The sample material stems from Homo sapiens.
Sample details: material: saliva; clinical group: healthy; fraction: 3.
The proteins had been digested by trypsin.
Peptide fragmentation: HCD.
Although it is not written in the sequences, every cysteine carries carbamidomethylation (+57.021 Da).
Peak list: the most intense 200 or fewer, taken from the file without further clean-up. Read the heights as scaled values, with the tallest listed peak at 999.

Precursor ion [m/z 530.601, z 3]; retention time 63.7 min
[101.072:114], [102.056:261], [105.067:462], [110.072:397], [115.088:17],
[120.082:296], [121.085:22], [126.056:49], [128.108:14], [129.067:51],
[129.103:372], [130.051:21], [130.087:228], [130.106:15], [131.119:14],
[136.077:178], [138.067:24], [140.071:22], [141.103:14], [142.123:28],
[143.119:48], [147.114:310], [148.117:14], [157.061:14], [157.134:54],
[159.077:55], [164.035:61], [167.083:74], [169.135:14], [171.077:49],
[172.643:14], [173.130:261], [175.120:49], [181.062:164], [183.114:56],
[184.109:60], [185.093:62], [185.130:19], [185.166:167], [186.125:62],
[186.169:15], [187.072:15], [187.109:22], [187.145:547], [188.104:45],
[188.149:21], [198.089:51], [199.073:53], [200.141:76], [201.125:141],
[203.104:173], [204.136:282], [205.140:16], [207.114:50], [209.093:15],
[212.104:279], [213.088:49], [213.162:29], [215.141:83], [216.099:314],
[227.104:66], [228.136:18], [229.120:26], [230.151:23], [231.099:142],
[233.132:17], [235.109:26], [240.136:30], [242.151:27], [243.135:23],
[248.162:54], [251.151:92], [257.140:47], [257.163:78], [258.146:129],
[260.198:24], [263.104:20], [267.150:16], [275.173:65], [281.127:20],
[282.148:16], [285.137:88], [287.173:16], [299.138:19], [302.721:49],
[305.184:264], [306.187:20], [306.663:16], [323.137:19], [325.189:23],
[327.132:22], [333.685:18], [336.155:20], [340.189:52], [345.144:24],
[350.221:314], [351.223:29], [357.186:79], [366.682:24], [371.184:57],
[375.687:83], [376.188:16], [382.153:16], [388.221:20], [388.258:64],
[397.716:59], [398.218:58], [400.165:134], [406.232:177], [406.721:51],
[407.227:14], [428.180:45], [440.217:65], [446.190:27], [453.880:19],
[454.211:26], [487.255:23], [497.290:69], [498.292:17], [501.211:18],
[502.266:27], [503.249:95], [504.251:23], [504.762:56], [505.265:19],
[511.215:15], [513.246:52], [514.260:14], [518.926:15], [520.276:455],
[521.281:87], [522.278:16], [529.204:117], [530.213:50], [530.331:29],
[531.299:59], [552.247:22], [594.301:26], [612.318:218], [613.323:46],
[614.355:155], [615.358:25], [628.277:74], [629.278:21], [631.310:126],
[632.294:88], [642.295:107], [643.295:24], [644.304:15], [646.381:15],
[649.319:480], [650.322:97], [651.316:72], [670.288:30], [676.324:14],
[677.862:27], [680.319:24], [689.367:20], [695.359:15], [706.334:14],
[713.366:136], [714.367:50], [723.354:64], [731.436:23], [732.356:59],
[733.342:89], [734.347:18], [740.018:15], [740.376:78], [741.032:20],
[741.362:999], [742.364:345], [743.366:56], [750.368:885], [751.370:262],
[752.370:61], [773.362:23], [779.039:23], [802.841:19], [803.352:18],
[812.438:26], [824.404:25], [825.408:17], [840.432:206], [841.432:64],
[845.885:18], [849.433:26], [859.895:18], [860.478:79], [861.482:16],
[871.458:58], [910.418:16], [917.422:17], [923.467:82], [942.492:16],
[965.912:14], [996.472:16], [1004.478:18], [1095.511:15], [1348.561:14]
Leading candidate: VLHFDQ[+0.9840]VTENTTGK (99%)
Modified residues: deamidation on Q6
Chemical formula: C69H108N18O25
Monoisotopic mass: 1588.7733 Da
Explained intensity: 66%
Protein match: Serpin B3 (SERPINB3, P29508)
Protein positions: 56-69
Taxon: Homo sapiens
Stretches of unproven order: V1-L2
What each peak is: 741.362: b6; 750.368: y7; 649.319: y6; 520.276: y5; 110.072: imm H; 129.103: y1-H2O; 742.364: b6 iso1; 216.099: internal-NT; 350.221: b3; 147.114: y1; 120.082: imm F; 204.136: y2; 305.184: y3; 751.370: y7 iso1; 102.056: imm E; 173.130: internal-VT-CO; 130.087: y1-NH3; 612.318: b5; 840.432: b7; 406.232: y4; 203.104: internal-TT; 185.166: a2; 231.099: internal-TE; 201.125: internal-VT; 713.366: a6; 400.165: internal-HFD; 631.310: y6-H2O; 529.204: internal-HFDQ[+0.9840]; 650.322: y6 iso1; 503.249: y5-NH3; 251.151: internal-LH; 733.342: y7-NH3; 285.137: internal-HF; 632.294: y6-NH3; 521.281: y5 iso1; 375.687: y7^2+; 923.467: b8-H2O; 497.290: b4; 841.432: b7 iso1; 723.354: b6-H2O; 185.093: internal-TT-H2O; 186.125: y2-H2O; 752.370: y7 iso2; 732.356: y7-H2O; 398.218: internal-LHF; 371.184: b6^2+; 183.114: internal-VT-H2O; 743.366: b6 iso2; 159.077: internal-TG; 513.246: internal-LHFD; 198.089: internal-NT-H2O; 714.367: a6 iso1; 213.088: internal-TE-H2O; 257.140: internal-HF-CO; 613.323: b5 iso1; 188.104: internal-NT-CO; 351.223: b3 iso1; 213.162: b2; 502.266: y5-H2O; 446.190: internal-TENT; 229.120: internal-Q[+0.9840]V; 812.438: a7; 849.433: y8; 235.109: internal-FD-CO; 594.301: b5-H2O; 345.144: internal-TEN; 366.682: y7-H2O^2+; 680.319: y12-H2O^2+; 504.251: y5-NH3 iso1; 327.132: internal-TEN-H2O; 121.085: imm F iso1; 187.109: y2-NH3; 263.104: internal-FD; 306.187: y3 iso1; 388.221: y4-H2O; 734.347: y7-NH3 iso1; 498.292: b4 iso1; 287.173: y3-H2O; 376.188: y7^2+ iso1; 306.663: b5^2+; 205.140: y2 iso1; 186.169: a2 iso1; 130.106: y1-H2O iso1; 148.117: y1 iso1